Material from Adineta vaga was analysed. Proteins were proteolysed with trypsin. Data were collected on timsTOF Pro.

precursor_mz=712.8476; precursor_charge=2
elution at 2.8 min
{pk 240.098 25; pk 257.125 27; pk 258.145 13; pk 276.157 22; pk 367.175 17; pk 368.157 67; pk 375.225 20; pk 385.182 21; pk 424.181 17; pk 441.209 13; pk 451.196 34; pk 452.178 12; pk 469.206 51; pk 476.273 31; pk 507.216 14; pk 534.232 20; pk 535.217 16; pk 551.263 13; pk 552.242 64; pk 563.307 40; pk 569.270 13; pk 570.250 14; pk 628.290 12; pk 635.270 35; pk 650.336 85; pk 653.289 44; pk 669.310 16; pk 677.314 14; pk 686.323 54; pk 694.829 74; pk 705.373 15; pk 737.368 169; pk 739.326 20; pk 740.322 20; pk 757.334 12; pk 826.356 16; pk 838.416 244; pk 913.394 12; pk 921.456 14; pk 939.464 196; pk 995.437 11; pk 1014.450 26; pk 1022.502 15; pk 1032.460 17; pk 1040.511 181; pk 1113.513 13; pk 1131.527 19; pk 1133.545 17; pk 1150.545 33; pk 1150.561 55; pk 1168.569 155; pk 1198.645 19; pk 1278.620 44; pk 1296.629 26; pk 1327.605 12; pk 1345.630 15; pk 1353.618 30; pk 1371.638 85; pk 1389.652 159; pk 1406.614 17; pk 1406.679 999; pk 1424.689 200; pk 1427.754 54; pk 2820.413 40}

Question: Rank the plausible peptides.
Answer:
1. QQQTTTSSSTVEK (0.99)

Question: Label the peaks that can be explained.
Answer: 838.42 -> y8 | 1424.69 -> precursor | 939.46 -> y9 | 1040.51 -> y10 | 737.37 -> y7 | 1168.57 -> y11 | 650.34 -> y6 | 368.16 -> b3-NH3 | 1150.56 -> y11-H2O | 469.21 -> b4-NH3 | 1278.62 -> y12-H2O | 563.31 -> y5 | 476.27 -> y4 | 257.13 -> b2 | 1296.63 -> y12 | 240.10 -> b2-NH3 | 276.16 -> y2 | 385.18 -> b3 | 375.23 -> y3 | 1131.53 -> b11-H2O | 367.18 -> b3-H2O | 1032.46 -> b10-H2O | 1022.50 -> y10-H2O | 921.46 -> y9-H2O | 570.25 -> b5-NH3 | 258.15 -> y2-H2O | 569.27 -> b5-H2O

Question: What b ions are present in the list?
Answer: b2 and b3.

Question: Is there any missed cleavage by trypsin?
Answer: No missed sites.

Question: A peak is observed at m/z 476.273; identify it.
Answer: m/z 476.273: y4, the last 4 residues (TVEK), charge 1+.

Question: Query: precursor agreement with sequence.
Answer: The error is +1.1 ppm, given a calculated m/z of 712.8468.